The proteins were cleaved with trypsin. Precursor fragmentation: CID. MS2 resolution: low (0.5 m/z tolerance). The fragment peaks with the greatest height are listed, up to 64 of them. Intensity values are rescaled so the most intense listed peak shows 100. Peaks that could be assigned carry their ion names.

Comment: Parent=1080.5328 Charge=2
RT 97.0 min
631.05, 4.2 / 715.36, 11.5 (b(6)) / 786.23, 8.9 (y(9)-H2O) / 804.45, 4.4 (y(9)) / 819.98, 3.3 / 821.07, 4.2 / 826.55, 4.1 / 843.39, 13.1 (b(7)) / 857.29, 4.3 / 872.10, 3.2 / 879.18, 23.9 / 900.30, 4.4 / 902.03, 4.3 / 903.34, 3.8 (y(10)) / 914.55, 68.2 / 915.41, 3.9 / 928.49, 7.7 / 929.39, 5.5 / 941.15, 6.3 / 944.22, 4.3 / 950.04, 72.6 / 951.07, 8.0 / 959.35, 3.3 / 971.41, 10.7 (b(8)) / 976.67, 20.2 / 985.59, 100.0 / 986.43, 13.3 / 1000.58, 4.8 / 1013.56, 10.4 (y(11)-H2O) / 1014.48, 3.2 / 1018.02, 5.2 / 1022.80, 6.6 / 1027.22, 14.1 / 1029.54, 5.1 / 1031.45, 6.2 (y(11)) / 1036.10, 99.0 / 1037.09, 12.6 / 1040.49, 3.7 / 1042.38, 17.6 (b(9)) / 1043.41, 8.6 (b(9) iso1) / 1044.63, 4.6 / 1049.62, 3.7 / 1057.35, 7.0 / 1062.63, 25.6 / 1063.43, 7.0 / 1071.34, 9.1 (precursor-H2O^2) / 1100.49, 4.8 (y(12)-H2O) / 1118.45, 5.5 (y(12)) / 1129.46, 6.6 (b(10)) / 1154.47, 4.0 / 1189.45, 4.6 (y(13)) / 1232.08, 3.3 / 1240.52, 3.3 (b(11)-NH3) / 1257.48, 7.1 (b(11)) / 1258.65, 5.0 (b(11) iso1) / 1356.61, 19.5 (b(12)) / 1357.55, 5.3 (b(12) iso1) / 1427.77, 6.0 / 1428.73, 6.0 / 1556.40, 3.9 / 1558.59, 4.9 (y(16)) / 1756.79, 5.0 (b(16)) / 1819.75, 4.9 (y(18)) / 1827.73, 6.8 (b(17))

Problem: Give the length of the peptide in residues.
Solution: Number of residues: 21.

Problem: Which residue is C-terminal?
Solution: Alanine, i.e. A.

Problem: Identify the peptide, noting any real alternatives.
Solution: NLIC(+57.02)TLQQASQVAEEAAAATA
Chance of being right: 99%